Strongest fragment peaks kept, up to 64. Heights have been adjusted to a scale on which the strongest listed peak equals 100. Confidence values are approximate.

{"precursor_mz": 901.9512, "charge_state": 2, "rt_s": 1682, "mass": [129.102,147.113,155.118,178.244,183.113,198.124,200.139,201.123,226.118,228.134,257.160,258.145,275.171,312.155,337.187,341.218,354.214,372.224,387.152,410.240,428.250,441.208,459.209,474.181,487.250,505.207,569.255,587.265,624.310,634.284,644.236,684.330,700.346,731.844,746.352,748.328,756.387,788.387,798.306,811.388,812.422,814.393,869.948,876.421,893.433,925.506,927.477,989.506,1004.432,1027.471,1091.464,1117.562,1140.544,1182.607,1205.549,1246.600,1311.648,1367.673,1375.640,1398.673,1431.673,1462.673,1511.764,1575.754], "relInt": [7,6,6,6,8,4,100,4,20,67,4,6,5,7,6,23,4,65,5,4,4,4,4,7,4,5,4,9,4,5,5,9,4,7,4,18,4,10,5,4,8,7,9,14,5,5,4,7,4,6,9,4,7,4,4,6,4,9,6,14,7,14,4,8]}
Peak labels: 147.113 y_1 +K, 275.171 y_2 +Q, 372.224 y_3 +P, 487.250 y_4 +D, 634.284 y_5 +M[Oxidation], 748.328 y_6 +N, 876.421 y_7 +K, 989.506 y_8 +L, 1117.562 y_9 +Q, 1246.600 y_10 +E, 1375.640 y_11 +E, 1462.673 y_12 +S, 731.844 y_12(2+), 1575.754 y_13 +L, 788.387 y_13(2+), 228.134 b_2 +NI, 341.218 b_3 +L, 428.250 b_4 +S, 814.393 b_7 +EEQ, 927.477 b_8 +L, 1431.673 b_12, 129.102 y_1-H2O, 257.160 y_2-H2O, 258.145 y_2-NH3, 354.214 y_3-H2O, 684.330 y_6-CH4SO, 812.422 y_7-CH4SO, 925.506 y_8-CH4SO, 1182.607 y_10-CH4SO, 1311.648 y_11-CH4SO, 1511.764 y_13-CH4SO, 756.387 y_13-CH4SO(2+), 410.240 b_4-H2O, 1367.673 b_12-CH4SO, 200.139 a_2, 869.948 precursor-CH4SO(2+), 893.433 precursor-NH3(2+), 183.113 internal LS-H2O, 198.124 internal PQ-CO, 201.123 internal LS, 226.118 internal PQ, 387.152 internal EEQ, 459.209 internal LSEE, 474.181 internal SEEQ, 505.207 internal KNM[Oxidation]D
Candidate sequences: {"NILSEEQLKNM[Oxidation]DPQK": "99%"}
Monoisotopic mass: 1801.8880 Da | Error: -0.1 ppm | Intensity explained: 83% | Order not fixed by the main ion series: N1-I2

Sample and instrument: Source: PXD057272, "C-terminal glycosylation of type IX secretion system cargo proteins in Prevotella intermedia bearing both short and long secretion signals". Sample: Prevotella intermedia ATCC 25611 = DSM 20706. Experimental condition: strain: ATCC 25611; medium: brain-heart infusion and tryptic soy broth with hemin, vitamin K and cysteine; time: 24 h growth. Peptides were produced with trypsin as the protease. The instrument in this experiment was Orbitrap Fusion Lumos.